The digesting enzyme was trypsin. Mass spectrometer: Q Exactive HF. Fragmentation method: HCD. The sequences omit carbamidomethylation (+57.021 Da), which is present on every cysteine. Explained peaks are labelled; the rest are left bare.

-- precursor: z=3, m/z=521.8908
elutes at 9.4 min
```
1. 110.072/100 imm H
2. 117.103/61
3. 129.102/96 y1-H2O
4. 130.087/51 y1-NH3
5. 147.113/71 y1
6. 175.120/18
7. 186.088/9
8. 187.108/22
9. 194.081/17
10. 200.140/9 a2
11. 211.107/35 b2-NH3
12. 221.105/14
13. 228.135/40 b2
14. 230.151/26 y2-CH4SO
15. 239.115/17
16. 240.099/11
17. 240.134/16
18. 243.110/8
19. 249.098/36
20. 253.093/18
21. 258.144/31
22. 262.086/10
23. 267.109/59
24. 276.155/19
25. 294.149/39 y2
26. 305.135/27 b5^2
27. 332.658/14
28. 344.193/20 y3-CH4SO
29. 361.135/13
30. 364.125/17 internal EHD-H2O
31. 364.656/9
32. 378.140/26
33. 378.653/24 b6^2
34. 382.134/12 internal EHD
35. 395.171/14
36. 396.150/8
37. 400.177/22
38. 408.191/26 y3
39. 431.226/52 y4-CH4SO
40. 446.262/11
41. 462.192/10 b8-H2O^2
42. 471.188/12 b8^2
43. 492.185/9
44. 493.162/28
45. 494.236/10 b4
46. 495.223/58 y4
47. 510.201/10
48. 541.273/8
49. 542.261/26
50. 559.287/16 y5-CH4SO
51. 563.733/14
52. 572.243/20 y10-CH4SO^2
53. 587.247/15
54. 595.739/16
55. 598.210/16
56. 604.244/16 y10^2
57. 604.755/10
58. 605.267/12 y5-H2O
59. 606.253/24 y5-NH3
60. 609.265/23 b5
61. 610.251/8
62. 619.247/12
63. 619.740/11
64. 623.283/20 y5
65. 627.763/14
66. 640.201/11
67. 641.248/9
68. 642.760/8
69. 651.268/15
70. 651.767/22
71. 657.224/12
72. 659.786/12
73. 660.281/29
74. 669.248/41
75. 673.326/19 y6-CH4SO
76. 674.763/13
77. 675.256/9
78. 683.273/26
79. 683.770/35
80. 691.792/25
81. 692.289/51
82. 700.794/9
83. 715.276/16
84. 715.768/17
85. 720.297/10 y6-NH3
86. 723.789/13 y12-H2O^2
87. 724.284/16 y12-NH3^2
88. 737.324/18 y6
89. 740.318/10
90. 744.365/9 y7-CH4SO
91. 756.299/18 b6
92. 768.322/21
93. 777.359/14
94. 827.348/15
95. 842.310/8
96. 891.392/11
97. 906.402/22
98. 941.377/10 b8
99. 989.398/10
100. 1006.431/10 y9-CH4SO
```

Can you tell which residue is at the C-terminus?
Lysine [K].

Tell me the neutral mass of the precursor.
Neutral mass = 3 × (m/z − 1.00728) = 1562.651 Da.

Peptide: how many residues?
13 residues in total.

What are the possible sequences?
VQEHDM(+15.99)ANQSNM(+15.99)K [0.99]
Looks chimeric with: HEESDAVEK [z=2] - 267.109 b2; 276.155 y2; 396.150 b3; 446.262 y4; 598.210 b5; 669.248 b6; 768.322 b7; 777.359 y7; 906.402 y8